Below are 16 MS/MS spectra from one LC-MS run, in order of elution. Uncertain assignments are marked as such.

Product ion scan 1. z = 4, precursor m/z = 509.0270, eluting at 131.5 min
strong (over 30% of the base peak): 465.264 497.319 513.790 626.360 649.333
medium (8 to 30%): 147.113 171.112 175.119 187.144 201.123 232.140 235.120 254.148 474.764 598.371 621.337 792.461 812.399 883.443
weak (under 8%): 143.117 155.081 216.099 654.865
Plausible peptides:
* RIINEPTAAALAYGMDKAK	90%
Error: +0.7 ppm | Backbone bonds with an ion: 6 of 18 | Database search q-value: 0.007
Matched peaks: 649.333 [y6], 626.360 [b5], 497.319 [b4], 812.399 [y7], 147.113 [y1], 474.764 [b9-H2O++], 883.443 [y8], 201.123 [y2-NH3], 598.371 [a5]

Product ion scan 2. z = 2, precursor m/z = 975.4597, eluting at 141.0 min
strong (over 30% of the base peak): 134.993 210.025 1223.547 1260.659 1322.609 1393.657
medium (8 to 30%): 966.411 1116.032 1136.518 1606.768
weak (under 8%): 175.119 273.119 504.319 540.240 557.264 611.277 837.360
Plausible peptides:
* ASNAGGVAVSGLEMSQNAMR	90%
Error: -2.4 ppm | Backbone bonds with an ion: 9 of 19 | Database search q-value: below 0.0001
Matched peaks: 1223.547 [y11], 1393.657 [y13], 1322.609 [y12], 1136.518 [y10], 966.411 [y8], 1606.768 [y16], 540.240 [b7-NH3], 175.119 [y1], 611.277 [b8-NH3], 837.360 [y7], 273.119 [b3], 557.264 [b7]

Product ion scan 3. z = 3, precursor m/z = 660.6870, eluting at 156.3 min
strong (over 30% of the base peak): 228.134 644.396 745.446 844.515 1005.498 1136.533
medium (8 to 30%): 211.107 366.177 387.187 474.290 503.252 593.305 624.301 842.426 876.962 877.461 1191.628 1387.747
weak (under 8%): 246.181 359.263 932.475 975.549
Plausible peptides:
* VQVEHPVSEMVTGIDIVK	99%
Error: -0.3 ppm | Backbone bonds with an ion: 10 of 17 | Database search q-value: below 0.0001
Matched peaks: 745.446 [y7], 228.134 [b2], 644.396 [y6], 1005.498 [b9], 1136.533 [b10], 844.515 [y8], 1387.747 [y13], 366.177 [int. VEH], 593.305 [b5], 877.461 [y16++ M+1], 211.107 [b2-NH3], 474.290 [y4], 876.962 [y16++], 1191.628 [y11], 503.252 [b9++], 387.187 [int. TGID], 932.475 [y17-NH3++], 359.263 [y3], 246.181 [y2], 975.549 [y9]

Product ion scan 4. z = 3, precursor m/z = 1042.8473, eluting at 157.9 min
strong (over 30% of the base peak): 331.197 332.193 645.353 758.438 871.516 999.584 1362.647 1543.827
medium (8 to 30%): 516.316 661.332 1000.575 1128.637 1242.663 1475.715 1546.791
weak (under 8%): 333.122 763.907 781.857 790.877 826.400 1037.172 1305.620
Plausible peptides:
* TAC[Carbamidomethyl]IEKYTDAEGKLALGGTC[Carbamidomethyl]LNVGC[Carbamidomethyl]IPSK	90%
Error: +0.2 ppm | Backbone bonds with an ion: 7 of 28 | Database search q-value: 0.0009
Matched peaks: 331.197 [y3], 1362.647 [y13], 661.332 [y6], 1037.172 [precursor-NH3+++], 1305.620 [y12], 826.400 [b15++], 333.122 [b3], 790.877 [b14++]

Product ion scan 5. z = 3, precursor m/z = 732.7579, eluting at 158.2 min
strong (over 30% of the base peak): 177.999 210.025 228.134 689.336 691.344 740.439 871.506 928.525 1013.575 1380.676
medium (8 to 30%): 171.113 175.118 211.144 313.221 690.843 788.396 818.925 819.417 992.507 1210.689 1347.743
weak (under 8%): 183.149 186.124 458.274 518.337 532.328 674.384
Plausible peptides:
* AVGINPVVVHGGGPQIGDLLKR	90%
Error: -0.9 ppm | Backbone bonds with an ion: 7 of 21 | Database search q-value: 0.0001
Matched peaks: 871.506 [y17++], 928.525 [y18++], 228.134 [b3], 1013.575 [y20++], 171.113 [b2], 1210.689 [y12], 1347.743 [y13], 175.118 [y1], 674.384 [y13++]

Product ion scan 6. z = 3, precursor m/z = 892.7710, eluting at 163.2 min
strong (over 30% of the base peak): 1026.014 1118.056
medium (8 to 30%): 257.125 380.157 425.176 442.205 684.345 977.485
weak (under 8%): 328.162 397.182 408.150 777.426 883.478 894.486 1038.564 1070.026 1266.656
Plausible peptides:
* AGQANPSPPVGPALGQHGVNIMEFC[Carbamidomethyl]K	60%
* none of these	40%
Matched peaks: 1026.014 [y19++], 1118.056 [y21++], 257.125 [b3], 425.176 [b5-NH3], 442.205 [b5], 977.485 [y18++], 328.162 [b4]

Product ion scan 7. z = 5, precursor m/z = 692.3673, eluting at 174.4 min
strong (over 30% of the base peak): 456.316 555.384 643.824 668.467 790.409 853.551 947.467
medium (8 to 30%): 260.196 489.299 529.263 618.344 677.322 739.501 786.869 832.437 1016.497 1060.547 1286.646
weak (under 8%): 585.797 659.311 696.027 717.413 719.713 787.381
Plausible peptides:
* NIVHGINHGDITADDKIISAASC[Carbamidomethyl]TTNAIVPVLK	75%
* NIVHGINHGEISADDKIISAASC[Carbamidomethyl]TTNAIVPVLK	10%
Matched peaks, taking the likeliest candidate: 456.316 [y4], 555.384 [y5], 668.467 [y6], 853.551 [y8], 739.501 [y7], 260.196 [y2], 786.869 [b15++], 529.263 [b10++], 585.797 [b11++]
Probably co-isolated: KADFQSLPELDDVETQLK, 3+, precursor 692.69. Ions: 489.299 [y4], 618.344 [y5], 677.322 [b6], 717.413 [y6], 790.409 [b7], 832.437 [y7], 947.467 [y8], 1016.497 [b9], 1060.547 [y9], 1286.646 [y11]

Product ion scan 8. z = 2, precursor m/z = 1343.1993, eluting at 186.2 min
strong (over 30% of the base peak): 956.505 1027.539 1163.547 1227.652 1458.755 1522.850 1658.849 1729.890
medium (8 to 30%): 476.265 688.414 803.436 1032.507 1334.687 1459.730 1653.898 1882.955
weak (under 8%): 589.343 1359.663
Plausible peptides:
* HGPLALVDNDMPVVTVAPNNELLEK	90%
Error: -0.1 ppm | Backbone bonds with an ion: 10 of 24 | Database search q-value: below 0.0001
Matched peaks: 956.505 [y8], 1729.890 [b17], 1027.539 [y9], 1163.547 [b11], 1522.850 [y14], 1458.755 [b14], 1227.652 [y11], 1658.849 [b16], 1334.687 [precursor-NH3++], 1032.507 [b10], 803.436 [b8], 688.414 [b7], 1653.898 [y15], 1882.955 [y17], 476.265 [b5], 589.343 [b6], 1359.663 [b13]

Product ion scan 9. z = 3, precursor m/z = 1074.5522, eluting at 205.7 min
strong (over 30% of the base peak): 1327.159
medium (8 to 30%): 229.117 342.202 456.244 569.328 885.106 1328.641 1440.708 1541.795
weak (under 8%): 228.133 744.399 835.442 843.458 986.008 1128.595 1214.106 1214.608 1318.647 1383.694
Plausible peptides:
* DLLNLPEGDQGVGMIKPSGSEQIVGLVQGDR	90%
Error: -1.6 ppm | Backbone bonds with an ion: 10 of 30 | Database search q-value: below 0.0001
Matched peaks: 1327.159 [y26++], 456.244 [b4], 569.328 [b5], 229.117 [b2], 1541.795 [y15], 342.202 [b3], 1440.708 [y28++], 228.133 [int. LN], 1383.694 [y27++], 744.399 [y7], 843.458 [y8], 1214.608 [y24++ M+1], 835.442 [y16++], 1318.647 [y26-NH3++], 986.008 [y19++], 1214.106 [y24++]

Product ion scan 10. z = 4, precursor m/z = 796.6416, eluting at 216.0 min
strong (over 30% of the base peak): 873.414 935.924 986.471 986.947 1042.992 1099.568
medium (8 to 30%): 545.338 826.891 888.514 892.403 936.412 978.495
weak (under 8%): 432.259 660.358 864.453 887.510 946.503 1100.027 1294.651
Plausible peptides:
* KMEGLGAGEILLTSMDQDGMKNGFDLGVTR	90%
Error: -1.2 ppm | Backbone bonds with an ion: 11 of 29 | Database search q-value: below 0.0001
Matched peaks: 873.414 [b9], 1099.568 [b11], 935.924 [y17++], 1042.992 [y19++], 545.338 [y5], 892.403 [y16++], 978.495 [y9], 826.891 [y15++], 864.453 [y8], 432.259 [y4], 1294.651 [y12], 660.358 [y6]

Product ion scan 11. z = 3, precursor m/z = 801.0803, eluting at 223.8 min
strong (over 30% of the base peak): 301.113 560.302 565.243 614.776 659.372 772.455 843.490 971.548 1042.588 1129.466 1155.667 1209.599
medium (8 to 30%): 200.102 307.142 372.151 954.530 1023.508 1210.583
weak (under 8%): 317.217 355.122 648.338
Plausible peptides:
* ANDAAGDGTTTATVLAQAIVNEGLK	90%
Error: +2.4 ppm | Backbone bonds with an ion: 10 of 24 | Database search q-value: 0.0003
Matched peaks: 772.455 [y7], 1042.588 [y10], 843.490 [y8], 659.372 [y6], 971.548 [y9], 560.302 [y5], 1129.466 [b13-H2O], 1155.667 [y11], 301.113 [b3], 954.530 [y9-NH3], 200.102 [int. AQ], 372.151 [b4], 317.217 [y3], 355.122 [b4-NH3]

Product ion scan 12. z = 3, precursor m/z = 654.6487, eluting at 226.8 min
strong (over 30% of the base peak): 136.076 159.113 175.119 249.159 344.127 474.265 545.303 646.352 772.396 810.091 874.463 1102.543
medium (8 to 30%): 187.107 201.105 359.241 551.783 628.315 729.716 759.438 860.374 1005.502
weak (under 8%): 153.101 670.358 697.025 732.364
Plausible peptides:
* LYDTYGFPMDLTADIAR	99%
Error: +0.1 ppm | Backbone bonds with an ion: 9 of 16 | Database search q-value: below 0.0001
Matched peaks: 646.352 [y6], 136.076 [immonium Y], 874.463 [y8], 344.127 [int. PMD], 545.303 [y5], 249.159 [a2], 474.265 [y4], 1102.543 [y10], 175.119 [y1], 359.241 [y3], 759.438 [y7], 860.374 [b7], 1005.502 [y9], 551.783 [y10++]

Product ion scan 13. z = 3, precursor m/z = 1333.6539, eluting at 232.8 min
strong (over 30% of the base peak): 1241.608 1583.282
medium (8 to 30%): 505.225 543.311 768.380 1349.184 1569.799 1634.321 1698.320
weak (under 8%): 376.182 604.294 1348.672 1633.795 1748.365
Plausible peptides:
* DFLEVETPMLQTIPGGAAAKPFETHHNALDMAMFLR	60%
* none of these	40%
Matched peaks: 1241.608 [y23++], 1583.282 [y29++], 505.225 [b4], 1698.320 [y31++], 768.380 [y6], 376.182 [b3], 604.294 [b5], 1633.795 [y30++], 1348.672 [y25++]

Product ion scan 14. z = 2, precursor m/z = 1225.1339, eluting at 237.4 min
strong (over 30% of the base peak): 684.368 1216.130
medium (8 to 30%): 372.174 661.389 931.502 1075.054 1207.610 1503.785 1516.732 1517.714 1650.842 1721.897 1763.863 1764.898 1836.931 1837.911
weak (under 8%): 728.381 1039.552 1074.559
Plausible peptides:
* EIELKDAFENMGAQLVKEVASK	85%
* EIELKDAFENMGAQLLKDVASK	5%
Error: -1.5 ppm | Backbone bonds with an ion: 6 of 21 | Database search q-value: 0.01
Matched peaks, taking the likeliest candidate: 1216.130 [precursor-H2O++], 661.389 [y6], 1836.931 [y17], 372.174 [b3], 1721.897 [y16], 1503.785 [y14], 1650.842 [y15], 728.381 [b6], 1039.552 [y19++]

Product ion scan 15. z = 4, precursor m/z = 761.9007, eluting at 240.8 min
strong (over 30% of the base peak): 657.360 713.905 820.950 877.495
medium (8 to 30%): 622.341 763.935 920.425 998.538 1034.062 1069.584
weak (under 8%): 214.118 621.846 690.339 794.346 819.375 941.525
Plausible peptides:
* AAAFDGNFIAANQIDVLATLPTRDEAIAR	90%
Error: +0.3 ppm | Backbone bonds with an ion: 11 of 28 | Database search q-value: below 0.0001
Matched peaks: 820.950 [y15++], 877.495 [y16++], 657.360 [y12++], 713.905 [y13++], 1069.584 [y20++], 998.538 [y18++], 1034.062 [y19++], 621.846 [y11++], 941.525 [y17++], 794.346 [b8], 214.118 [b3]

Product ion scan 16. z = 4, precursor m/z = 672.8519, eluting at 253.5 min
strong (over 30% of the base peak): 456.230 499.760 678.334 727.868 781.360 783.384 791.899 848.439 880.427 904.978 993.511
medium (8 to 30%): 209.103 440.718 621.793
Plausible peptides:
* AHPDVFNVLLQVLEDGRLTDSHGR	90%
Error: +0.2 ppm | Backbone bonds with an ion: 10 of 23 | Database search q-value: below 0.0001
Matched peaks: 791.899 [y14++], 678.334 [y12++], 848.439 [y15++], 727.868 [y13++], 880.427 [b8], 781.360 [b7], 456.230 [y4], 499.760 [y9++], 904.978 [y16++], 783.384 [y14-NH3++], 993.511 [b9], 621.793 [y11++], 209.103 [b2], 440.718 [b8++]

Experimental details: The specimen is from Pseudomonas putida KT2440. The study asks how loss of the tRNA pseudouridine synthases TruA or RluA changes the proteome of Pseudomonas putida, in relation to an elevated mutation frequency. Wild-type, truA deletion and rluA deletion strains were grown in three independent cultures each to mid-log phase and compared by label-free whole-cell proteomics. Sample details: strain: PaW85 (KT2440 isogenic); material: whole cells; genotype: rluA deletion; medium: M9 glucose + casamino acids; time: mid-log phase. The proteins had been digested by trypsin. Instrument | LTQ Orbitrap XL.